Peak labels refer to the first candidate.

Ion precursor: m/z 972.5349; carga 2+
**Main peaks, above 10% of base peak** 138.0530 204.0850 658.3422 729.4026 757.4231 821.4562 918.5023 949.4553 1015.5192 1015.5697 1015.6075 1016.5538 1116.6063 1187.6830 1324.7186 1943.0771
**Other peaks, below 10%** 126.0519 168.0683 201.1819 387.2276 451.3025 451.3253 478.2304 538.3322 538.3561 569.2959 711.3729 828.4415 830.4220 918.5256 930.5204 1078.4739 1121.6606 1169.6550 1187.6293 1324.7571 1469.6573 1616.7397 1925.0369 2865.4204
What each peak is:
m/z 451.3253: y1 +K[iTRAQ8plex]
m/z 538.3561: y2 +S
m/z 821.4562: y5 +PAD
m/z 918.5256: y6 +P
m/z 1015.5697: y7 +P
m/z 1116.6063: y8 +T
m/z 387.2276: b4
m/z 658.3422: b7 +AEA
m/z 757.4231: b8 +V
m/z 828.4415: b9 +A
m/z 1169.6550: y9-H2O
m/z 569.2959: b6-H2O
m/z 478.2304: int(PPPAD)
Suggested sequence: SSLVAEAVATPPPADSK[iTRAQ8plex] (99%)
PTMs: an iTRAQ 8-plex tag on K17
Molecular formula: C78[13C]7H142N21[15N]O29
Monoisotopic mass: 1943.0518 Da
Observed mass: 1943.055 Da

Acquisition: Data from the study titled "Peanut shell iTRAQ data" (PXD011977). Sample species: Arachis hypogaea. The sample was digested using trypsin. Instrument used: TripleTOF 5600.